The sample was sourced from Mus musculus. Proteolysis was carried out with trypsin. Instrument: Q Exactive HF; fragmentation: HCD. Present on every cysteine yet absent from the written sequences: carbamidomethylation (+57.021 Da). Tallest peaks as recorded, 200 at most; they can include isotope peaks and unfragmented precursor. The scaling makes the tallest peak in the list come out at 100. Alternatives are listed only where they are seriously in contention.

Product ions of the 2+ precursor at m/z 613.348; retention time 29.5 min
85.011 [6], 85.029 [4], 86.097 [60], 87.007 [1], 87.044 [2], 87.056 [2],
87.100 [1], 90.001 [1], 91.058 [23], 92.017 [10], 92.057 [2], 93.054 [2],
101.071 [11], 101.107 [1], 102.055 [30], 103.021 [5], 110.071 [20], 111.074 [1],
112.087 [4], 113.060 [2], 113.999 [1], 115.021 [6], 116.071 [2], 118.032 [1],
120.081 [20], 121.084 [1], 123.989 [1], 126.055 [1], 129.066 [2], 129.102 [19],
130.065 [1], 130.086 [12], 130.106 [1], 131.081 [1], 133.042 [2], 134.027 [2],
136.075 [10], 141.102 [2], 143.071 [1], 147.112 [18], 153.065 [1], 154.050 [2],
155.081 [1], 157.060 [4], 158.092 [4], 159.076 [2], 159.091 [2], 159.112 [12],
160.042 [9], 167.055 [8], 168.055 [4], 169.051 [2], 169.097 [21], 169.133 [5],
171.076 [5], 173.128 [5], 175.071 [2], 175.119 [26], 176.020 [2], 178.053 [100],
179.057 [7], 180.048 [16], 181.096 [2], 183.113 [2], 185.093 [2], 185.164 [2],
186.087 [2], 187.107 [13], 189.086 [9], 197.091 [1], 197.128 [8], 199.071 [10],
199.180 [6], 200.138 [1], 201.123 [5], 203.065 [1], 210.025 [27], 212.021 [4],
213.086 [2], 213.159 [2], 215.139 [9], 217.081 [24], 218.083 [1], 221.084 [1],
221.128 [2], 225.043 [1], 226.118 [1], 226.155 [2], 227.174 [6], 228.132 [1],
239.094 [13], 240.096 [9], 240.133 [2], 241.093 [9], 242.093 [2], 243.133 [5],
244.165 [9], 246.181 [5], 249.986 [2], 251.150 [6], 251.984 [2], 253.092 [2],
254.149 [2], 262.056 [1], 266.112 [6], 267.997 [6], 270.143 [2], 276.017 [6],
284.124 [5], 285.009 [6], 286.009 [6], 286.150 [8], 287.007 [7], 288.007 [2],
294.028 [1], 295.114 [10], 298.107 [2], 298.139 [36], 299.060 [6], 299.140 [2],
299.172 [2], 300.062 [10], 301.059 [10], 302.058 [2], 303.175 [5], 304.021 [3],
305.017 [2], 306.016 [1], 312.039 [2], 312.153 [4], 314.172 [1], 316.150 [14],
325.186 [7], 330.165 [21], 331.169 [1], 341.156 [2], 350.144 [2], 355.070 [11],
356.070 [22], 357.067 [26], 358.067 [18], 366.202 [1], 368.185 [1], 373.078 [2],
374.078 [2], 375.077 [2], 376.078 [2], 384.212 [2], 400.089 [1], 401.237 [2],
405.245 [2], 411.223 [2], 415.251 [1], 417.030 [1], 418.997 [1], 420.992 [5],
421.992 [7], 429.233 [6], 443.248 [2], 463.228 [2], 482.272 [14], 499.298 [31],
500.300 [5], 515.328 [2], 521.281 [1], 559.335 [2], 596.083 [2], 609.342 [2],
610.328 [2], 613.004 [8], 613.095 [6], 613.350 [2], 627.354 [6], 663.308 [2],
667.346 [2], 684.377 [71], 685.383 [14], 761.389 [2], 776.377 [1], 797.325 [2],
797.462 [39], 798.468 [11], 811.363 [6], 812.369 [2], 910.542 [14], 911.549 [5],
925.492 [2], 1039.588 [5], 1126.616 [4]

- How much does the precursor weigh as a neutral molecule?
  The neutral mass is 1224.681 Da, from (m/z − 1.00728) × 2.

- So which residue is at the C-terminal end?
  R, arginine.

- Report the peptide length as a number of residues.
  Peptide length = 11 residues.

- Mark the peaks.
  175.119  y1 +R
303.175  y2 +Q
499.298  y4 +PV
627.354  y5 +Q
684.377  y6 +G
797.462  y7 +L
910.542  y8 +L
1039.588  y9 +E
1126.616  y10 +S
187.107  b2 +VS
316.150  b3 +E
429.233  b4 +L
158.092  y1-NH3
286.150  y2-NH3
482.272  y4-NH3
610.328  y5-NH3
667.346  y6-NH3
169.097  b2-H2O
298.139  b3-H2O
411.223  b4-H2O
159.112  a2
401.237  a4
613.350  prec^2
299.172  LGQ internal
312.153  SEL-H2O internal
325.186  QPV internal
330.165  SEL internal
443.248  SELL internal
86.097  imm L/I
101.071  imm Q
102.055  imm E
112.087  imm R-NH3
299.140  b3-H2O+i
331.169  SEL internal+i
500.300  y4+i
685.383  y6+i
798.468  y7+i
911.549  y8+i

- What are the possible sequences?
  VSELLGQPVQR - highly likely, 90%

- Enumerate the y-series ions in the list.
  y1, y2, y4, y5, y6, y7, y8, y9 and y10.

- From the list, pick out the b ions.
  b2, b3 and b4.

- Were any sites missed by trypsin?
  Count: 0.

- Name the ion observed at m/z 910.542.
  m/z: 910.542 | Ion: y8 | Description: the last 8 residues (LLGQPVQR), charge 1+